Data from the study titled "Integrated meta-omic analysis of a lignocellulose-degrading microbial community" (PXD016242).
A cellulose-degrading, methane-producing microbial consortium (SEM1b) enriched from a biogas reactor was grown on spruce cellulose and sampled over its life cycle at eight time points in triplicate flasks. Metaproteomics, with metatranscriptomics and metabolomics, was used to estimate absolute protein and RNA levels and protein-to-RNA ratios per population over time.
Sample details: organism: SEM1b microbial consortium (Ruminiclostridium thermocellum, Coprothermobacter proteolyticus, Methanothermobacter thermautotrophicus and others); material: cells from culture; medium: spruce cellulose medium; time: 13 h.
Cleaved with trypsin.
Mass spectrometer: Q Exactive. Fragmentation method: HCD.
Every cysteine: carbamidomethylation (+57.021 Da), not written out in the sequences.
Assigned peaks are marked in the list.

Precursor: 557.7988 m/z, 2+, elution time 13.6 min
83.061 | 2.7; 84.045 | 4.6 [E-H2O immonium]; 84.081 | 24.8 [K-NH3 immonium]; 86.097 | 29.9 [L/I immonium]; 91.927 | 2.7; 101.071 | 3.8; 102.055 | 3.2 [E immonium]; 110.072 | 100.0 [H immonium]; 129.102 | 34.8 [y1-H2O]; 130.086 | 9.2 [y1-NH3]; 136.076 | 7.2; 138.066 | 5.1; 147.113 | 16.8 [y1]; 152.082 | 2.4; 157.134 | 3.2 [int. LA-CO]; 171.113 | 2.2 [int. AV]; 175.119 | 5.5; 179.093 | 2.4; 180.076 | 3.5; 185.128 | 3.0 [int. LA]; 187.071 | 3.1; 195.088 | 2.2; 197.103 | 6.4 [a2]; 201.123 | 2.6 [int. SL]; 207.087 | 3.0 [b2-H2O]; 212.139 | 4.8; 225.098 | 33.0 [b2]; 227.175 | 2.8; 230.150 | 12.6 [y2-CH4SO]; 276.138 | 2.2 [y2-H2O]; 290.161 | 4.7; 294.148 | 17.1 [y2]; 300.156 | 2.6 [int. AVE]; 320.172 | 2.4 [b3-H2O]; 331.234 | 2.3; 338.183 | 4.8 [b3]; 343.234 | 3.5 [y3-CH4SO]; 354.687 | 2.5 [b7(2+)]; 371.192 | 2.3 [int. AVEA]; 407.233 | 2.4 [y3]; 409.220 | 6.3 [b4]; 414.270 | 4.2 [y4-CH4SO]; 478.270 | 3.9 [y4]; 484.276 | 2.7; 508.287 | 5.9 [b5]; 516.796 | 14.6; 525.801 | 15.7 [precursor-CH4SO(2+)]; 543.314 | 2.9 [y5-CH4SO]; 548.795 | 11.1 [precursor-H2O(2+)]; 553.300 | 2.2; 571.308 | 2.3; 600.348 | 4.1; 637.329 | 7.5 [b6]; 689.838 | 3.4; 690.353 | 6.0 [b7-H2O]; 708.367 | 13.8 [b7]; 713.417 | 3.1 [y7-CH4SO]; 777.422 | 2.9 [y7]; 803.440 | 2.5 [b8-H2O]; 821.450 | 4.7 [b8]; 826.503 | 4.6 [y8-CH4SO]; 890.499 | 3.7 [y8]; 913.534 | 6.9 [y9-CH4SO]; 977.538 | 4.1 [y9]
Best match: HSLAVEAIM(+15.99)K, probability 99%
Modified residues: oxidation on M9
Theoretical neutral mass: 1113.5852 Da
Mass error: -2.0 ppm
Matched intensity: 84%
Backbone bonds with an ion: 9 of 9
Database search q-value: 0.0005
Taxon: Acetivibrio thermocellus
Stretches of unproven order: none